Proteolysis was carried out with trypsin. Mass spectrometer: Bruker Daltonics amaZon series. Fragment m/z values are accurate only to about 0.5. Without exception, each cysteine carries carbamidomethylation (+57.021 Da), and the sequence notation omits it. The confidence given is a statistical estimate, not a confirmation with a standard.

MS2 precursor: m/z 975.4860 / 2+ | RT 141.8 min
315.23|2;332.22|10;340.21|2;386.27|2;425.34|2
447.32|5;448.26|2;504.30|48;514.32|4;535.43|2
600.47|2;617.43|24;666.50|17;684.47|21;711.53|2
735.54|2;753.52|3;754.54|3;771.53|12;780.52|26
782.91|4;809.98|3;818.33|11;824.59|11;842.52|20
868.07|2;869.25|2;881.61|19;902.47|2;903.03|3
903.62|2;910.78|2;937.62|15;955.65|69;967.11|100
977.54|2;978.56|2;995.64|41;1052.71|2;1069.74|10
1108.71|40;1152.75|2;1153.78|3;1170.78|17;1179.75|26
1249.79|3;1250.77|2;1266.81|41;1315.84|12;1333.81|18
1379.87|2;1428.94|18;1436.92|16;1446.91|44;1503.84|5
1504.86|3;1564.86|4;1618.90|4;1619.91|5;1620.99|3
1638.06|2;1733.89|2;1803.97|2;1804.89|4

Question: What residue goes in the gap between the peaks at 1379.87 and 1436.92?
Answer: Measured gap 57.05 versus residue mass 57.02: a match to glycine (G).

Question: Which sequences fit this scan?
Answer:
1. SGAVAQGLSAINTYIGDNAK: 99%

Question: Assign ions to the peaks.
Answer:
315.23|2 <n/a>;332.22|10 <y3>;340.21|2 <n/a>;386.27|2 <b5>;425.34|2 <n/a>
447.32|5 <y4>;448.26|2 <y4 iso1>;504.30|48 <y5>;514.32|4 <b6>;535.43|2 <n/a>
600.47|2 <y6-NH3>;617.43|24 <y6>;666.50|17 <b8-H2O>;684.47|21 <b8>;711.53|2 <n/a>
735.54|2 <n/a>;753.52|3 <b9-H2O>;754.54|3 <n/a>;771.53|12 <b9>;780.52|26 <y7>
782.91|4 <n/a>;809.98|3 <n/a>;818.33|11 <n/a>;824.59|11 <b10-H2O>;842.52|20 <b10>
868.07|2 <y17 2+>;869.25|2 <n/a>;881.61|19 <y8>;902.47|2 <n/a>;903.03|3 <n/a>
903.62|2 <n/a>;910.78|2 <n/a>;937.62|15 <b11-H2O>;955.65|69 <b11>;967.11|100 <n/a>
977.54|2 <y9-H2O>;978.56|2 <y9-NH3>;995.64|41 <y9>;1052.71|2 <b12-NH3>;1069.74|10 <b12>
1108.71|40 <y10>;1152.75|2 <b13-H2O>;1153.78|3 <b13-NH3>;1170.78|17 <b13>;1179.75|26 <y11>
1249.79|3 <y12-NH3>;1250.77|2 <y12-NH3 iso1>;1266.81|41 <y12>;1315.84|12 <b14-H2O>;1333.81|18 <b14>
1379.87|2 <y13>;1428.94|18 <b15-H2O>;1436.92|16 <y14>;1446.91|44 <b15>;1503.84|5 <b16>
1504.86|3 <b16 iso1>;1564.86|4 <y15>;1618.90|4 <n/a>;1619.91|5 <n/a>;1620.99|3 <n/a>
1638.06|2 <n/a>;1733.89|2 <n/a>;1803.97|2 <b19>;1804.89|4 <n/a>

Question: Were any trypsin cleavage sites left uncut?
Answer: No site was missed.

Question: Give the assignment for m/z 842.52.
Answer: The ion observed at m/z 842.52 is b10. It represents the first 10 residues (SGAVAQGLSA), charge 1+.

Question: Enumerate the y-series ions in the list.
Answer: y3, y4, y5, y6, y7, y8, y9, y10, y11, y12, y13, y14, y15 and y17.

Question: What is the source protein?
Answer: AprA (aprA, A6YCU7), residues 63 to 82.